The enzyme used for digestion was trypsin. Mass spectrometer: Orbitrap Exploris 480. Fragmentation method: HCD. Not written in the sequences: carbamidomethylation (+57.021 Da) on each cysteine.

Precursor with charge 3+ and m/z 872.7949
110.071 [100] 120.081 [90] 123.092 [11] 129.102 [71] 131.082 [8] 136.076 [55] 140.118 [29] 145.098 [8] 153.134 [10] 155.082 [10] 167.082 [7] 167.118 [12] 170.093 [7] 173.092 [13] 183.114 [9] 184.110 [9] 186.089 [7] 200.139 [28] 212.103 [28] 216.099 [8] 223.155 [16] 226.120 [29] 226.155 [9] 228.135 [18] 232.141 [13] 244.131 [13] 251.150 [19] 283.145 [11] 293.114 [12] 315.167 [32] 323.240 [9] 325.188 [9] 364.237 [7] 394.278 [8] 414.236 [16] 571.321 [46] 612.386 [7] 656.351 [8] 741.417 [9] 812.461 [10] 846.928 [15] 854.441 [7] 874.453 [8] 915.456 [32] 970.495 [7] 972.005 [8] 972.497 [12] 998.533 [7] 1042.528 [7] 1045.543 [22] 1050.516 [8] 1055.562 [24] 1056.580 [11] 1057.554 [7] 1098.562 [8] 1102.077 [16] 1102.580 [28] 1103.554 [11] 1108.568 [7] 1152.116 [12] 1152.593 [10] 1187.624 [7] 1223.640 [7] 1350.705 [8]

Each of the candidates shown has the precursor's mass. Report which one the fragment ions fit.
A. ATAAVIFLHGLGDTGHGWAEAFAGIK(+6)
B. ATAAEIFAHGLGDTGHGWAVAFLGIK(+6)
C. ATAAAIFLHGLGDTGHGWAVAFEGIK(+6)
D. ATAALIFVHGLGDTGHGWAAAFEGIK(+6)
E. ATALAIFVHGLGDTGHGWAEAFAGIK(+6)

Choose A, ATAAVIFLHGLGDTGHGWAEAFAGIK(+6).

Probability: 99%
Fragment assignments: imm. H = 110.071; imm. F = 120.081; b4+ = 315.167; y18++ = 915.456; b3-H2O+ = 226.120; y21++ isotope = 1102.580; y10+ = 1055.562; y20++ = 1045.543; internal-LH = 251.150; internal-GLG = 228.135; y21++ = 1102.077; b5+ = 414.236; internal-LH-CO = 223.155; y17++ = 846.928; b2+ = 173.092; b3+ = 244.131; b2-H2O+ = 155.082; y1+ = 153.134; y8+ = 812.461; y3+ = 323.240; y7+ = 741.417; y4+ = 394.278; y19++ = 972.005; a2+ = 145.098; y13+ = 1350.705; b25-H2O++ = 1223.640; y9+ = 998.533; y6+ = 612.386